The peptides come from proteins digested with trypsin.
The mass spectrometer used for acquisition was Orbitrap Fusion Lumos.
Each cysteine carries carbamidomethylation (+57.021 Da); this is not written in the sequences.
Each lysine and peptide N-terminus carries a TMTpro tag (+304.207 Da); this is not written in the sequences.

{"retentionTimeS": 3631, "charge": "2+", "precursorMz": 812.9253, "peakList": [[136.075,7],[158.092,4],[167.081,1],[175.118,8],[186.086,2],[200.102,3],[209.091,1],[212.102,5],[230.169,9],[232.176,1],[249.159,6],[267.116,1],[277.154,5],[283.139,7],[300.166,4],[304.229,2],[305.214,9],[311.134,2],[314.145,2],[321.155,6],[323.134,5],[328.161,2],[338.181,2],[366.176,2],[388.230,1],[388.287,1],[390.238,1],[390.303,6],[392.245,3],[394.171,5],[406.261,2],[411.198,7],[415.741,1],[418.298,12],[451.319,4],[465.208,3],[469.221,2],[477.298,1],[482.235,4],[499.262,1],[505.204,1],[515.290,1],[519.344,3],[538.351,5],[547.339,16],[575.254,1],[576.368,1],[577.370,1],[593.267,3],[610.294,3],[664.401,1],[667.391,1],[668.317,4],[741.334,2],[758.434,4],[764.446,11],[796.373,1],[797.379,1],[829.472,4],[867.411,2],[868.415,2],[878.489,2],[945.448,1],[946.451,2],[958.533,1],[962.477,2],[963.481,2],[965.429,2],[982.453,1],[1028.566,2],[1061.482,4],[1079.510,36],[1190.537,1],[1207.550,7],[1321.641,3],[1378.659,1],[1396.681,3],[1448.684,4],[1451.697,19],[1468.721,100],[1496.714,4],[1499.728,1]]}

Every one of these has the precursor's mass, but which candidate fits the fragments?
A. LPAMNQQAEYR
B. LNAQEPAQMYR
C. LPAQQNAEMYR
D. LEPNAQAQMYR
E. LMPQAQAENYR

D, which is LEPNAQAQMYR. The b and y ions that match come to 4 for A, 7 for B, 5 for C, 12 for D and 4 for E.

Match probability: 99%
Peak identities:
136.075 imm(Y)
158.092 y1-NH3
175.118 y1
283.139 int PNA
305.214 tag ion
314.145 int NAQ
321.155 y2-NH3
328.161 int QAQ
338.181 y2
390.303 a1
411.198 int PNAQ
418.298 b1
469.221 y3
482.235 int PNAQA
519.344 a2
547.339 b2
610.294 int PNAQAQ
668.317 y5
758.434 b4
796.373 y6
829.472 b5
867.411 y7
1028.566 b7
1061.482 y9-NH3
1207.550 y10